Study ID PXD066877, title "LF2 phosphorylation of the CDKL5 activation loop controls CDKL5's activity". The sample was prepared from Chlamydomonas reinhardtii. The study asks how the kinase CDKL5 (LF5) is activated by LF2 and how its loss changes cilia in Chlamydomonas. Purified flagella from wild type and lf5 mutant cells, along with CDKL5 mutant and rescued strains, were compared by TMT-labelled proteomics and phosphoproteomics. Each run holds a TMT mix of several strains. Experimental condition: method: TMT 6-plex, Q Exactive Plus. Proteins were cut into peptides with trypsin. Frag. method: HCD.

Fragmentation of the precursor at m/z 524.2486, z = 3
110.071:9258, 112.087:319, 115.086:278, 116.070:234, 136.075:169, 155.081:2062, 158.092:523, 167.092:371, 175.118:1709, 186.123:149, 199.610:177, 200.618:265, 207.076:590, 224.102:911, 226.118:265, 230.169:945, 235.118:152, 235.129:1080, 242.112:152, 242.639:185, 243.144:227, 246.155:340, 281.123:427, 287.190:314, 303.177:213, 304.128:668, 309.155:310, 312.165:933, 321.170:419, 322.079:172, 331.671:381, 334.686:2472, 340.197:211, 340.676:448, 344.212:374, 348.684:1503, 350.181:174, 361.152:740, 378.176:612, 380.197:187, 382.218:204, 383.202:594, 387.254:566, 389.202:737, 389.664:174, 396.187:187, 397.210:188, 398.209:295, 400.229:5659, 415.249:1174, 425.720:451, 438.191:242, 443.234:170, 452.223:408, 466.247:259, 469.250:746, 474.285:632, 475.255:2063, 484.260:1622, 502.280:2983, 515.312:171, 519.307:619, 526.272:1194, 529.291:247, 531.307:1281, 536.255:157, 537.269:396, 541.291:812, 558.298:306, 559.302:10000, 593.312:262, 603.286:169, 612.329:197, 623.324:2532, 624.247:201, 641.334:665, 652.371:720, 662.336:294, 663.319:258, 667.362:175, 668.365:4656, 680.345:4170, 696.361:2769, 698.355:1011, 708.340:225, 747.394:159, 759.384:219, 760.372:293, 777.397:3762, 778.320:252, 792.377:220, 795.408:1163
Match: (tmt)-GGASGHPGPGS(ph)PGAR, 0.99
Mods: a TMT 6/10/11-plex tag on the N-terminus and phosphorylation on S11
Calculated monoisotopic mass: 1569.7252 Da
Mass error: -0.8 ppm
Source protein: RING-type domain-containing protein (CHLRE_07g350900v5, A0A2K3DLA8)
Location: 679-693
Taxon: Chlamydomonas reinhardtii
Observed mass: 1569.724 Da
Residues whose order the peaks leave open: G10-S11
Fragment ions: 175.118 [y1+], 246.155 [y2+], 303.177 [y3+], 400.229 [y4+], 200.618 [y4++], 624.247 [y6+], 361.152 [y7++], 778.320 [y8+], 389.664 [y8++], 438.191 [y9++], 287.190 [b1+], 344.212 [b2+], 415.249 [b3+], 502.280 [b4+], 559.302 [b5+], 696.361 [b6+], 348.684 [b6++], 397.210 [b7++], 425.720 [b8++], 158.092 [y1-NH3+], 382.218 [y4-H2O+], 383.202 [y4-NH3+], 469.250 [y5-H3PO4+], 235.129 [y5-H3PO4++], 526.272 [y6-H3PO4+], 623.324 [y7-H3PO4+], 312.165 [y7-H3PO4++], 680.345 [y8-H3PO4+], 340.676 [y8-H3PO4++], 777.397 [y9-H3PO4+], 389.202 [y9-H3PO4++], 541.291 [b5-H2O+], 537.269 [b11-H3PO4++], 387.254 [a3+], 474.285 [a4+], 531.307 [a5+], 668.365 [a6+], 155.081 [PG internal], 226.118 [PGA internal], 235.118 [HP internal], 309.155 [PGPG internal], 322.079 [PGS(ph) internal], 110.071 [imm(H)], 112.087 [imm(R-NH3)], 230.169 [whole tag]